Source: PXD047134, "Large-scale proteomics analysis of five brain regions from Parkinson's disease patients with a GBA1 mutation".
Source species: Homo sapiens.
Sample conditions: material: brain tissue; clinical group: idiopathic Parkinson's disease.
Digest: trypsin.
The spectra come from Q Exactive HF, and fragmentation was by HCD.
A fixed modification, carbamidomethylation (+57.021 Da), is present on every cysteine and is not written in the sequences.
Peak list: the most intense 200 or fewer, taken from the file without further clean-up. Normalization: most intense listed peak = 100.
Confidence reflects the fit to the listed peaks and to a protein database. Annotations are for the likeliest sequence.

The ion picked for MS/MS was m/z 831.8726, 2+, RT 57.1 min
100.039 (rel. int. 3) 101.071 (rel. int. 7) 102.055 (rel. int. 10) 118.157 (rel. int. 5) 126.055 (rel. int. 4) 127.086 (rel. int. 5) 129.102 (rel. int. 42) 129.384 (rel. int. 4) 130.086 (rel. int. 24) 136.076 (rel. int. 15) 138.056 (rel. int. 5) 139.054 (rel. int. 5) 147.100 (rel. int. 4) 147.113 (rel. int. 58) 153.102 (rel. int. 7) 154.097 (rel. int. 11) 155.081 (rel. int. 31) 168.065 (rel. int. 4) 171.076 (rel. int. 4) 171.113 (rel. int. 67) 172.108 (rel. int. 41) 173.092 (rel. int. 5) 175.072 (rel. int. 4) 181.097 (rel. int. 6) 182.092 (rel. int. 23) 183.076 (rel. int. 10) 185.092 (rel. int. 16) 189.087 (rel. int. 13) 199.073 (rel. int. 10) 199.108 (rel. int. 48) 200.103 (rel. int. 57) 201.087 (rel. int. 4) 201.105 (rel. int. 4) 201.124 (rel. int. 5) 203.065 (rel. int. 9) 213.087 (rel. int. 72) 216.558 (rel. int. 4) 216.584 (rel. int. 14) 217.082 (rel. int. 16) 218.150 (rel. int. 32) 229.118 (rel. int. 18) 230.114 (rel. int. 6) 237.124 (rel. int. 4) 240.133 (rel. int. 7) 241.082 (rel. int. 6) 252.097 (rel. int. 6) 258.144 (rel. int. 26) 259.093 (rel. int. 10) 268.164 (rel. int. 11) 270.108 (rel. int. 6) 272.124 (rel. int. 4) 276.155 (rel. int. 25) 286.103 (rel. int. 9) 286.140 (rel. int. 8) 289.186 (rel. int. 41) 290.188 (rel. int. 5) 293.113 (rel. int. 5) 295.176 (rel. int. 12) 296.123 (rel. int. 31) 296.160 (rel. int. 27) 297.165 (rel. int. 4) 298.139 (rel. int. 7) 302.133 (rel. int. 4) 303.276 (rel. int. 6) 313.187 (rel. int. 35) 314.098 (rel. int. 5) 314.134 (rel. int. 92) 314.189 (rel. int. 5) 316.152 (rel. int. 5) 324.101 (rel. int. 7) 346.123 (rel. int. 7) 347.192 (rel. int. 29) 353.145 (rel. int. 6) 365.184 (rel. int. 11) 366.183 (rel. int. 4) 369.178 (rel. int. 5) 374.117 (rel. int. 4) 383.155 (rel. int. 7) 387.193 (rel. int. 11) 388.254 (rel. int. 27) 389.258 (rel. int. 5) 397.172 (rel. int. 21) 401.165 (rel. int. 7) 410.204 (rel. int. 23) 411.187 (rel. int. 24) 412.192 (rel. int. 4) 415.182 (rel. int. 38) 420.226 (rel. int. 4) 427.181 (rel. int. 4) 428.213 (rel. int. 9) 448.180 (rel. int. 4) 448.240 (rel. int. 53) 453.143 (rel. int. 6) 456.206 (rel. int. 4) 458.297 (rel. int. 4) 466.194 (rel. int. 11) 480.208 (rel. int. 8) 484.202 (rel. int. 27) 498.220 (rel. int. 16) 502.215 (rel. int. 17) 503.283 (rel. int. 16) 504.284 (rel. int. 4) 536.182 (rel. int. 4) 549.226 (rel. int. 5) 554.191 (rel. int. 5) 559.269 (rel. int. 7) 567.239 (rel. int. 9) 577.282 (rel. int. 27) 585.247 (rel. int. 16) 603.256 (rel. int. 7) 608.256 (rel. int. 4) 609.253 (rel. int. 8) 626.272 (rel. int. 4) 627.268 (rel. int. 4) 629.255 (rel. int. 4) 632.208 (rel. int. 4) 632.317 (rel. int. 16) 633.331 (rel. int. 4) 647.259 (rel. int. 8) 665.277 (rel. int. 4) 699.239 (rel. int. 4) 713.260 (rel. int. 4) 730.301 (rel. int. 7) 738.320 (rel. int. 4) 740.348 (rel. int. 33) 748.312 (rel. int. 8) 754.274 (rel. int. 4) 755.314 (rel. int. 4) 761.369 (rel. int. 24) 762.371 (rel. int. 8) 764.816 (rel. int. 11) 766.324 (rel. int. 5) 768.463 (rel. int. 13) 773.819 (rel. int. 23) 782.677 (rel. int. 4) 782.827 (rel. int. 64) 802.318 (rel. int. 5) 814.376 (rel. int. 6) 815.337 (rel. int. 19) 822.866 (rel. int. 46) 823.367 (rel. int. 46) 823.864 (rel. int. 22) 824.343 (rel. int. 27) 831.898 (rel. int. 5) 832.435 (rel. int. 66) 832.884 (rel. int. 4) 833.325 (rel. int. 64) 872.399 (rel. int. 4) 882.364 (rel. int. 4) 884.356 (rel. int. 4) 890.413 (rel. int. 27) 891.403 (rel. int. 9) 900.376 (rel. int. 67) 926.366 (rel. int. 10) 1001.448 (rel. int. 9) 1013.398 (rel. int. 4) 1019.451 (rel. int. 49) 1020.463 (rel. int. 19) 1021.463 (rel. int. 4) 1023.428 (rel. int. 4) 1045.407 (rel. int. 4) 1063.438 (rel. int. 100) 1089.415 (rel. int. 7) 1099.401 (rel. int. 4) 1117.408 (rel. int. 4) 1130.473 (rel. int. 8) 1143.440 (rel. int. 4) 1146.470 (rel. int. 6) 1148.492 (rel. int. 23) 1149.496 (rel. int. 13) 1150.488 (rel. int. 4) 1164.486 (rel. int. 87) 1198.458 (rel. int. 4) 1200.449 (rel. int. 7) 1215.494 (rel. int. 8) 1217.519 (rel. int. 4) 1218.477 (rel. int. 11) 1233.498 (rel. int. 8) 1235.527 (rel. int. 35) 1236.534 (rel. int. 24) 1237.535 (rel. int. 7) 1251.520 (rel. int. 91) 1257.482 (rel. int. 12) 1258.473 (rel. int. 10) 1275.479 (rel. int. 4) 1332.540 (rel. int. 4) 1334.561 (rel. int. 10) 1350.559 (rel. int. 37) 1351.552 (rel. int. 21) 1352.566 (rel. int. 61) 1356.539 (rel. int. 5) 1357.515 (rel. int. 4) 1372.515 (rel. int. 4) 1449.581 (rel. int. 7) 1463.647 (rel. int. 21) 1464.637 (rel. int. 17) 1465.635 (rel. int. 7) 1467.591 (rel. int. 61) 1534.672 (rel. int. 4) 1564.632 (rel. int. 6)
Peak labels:
147.113	y1 +K
218.150	y2 +A
289.186	y3 +A
388.254	y4 +V
503.283	y5 +D
632.317	y6 +E
761.369	y7 +E
890.413	y8 +E
1019.451	y9 +E
1148.492	y10 +E
1235.527	y11 +S
1350.559	y12 +D
1463.647	y13 +L
1534.672	y14 +A
200.103	b2 +QA
313.187	b3 +L
428.213	b4 +D
1275.479	b11
129.102	y1-H2O
130.086	y1-NH3
201.124	y2-NH3
872.399	y8-H2O
1001.448	y9-H2O
1130.473	y10-H2O
1217.519	y11-H2O
609.253	y11-H2O++
1332.540	y12-H2O
182.092	b2-H2O
183.076	b2-NH3
295.176	b3-H2O
296.160	b3-NH3
410.204	b4-H2O
411.187	b4-NH3
498.220	b5-NH3
626.272	b6-H2O
627.268	b6-NH3
755.314	b7-H2O
884.356	b8-H2O
1013.398	b9-H2O
1143.440	b10-NH3
1257.482	b11-H2O
1356.539	b12-H2O
1357.515	b12-NH3
101.071	a1
172.108	a2
822.866	prec-H2O++
286.140	internal DVA
298.139	internal LDS-H2O
316.152	internal LDS
346.123	internal SEE
374.117	internal EED
415.182	internal EDVA
102.055	immonium E
201.105	b2 isotope
290.188	y3 isotope
297.165	b3-NH3 isotope
314.189	b3 isotope
389.258	y4 isotope
412.192	b4-NH3 isotope
504.284	y5 isotope
762.371	y7 isotope
823.367	prec-H2O++ isotope
823.864	prec-H2O++ 2nd isotope
1020.463	y9 isotope
1021.463	y9 2nd isotope
1149.496	y10 isotope
1236.534	y11 isotope
1237.535	y11 2nd isotope
1351.552	y12 isotope
What it could be:
  QALDSEEEEEDVAAK (very high)
Backbone bonds with an ion: 14 of 14; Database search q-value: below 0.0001; Taxon: Homo sapiens; Measured neutral mass: 1661.731 Da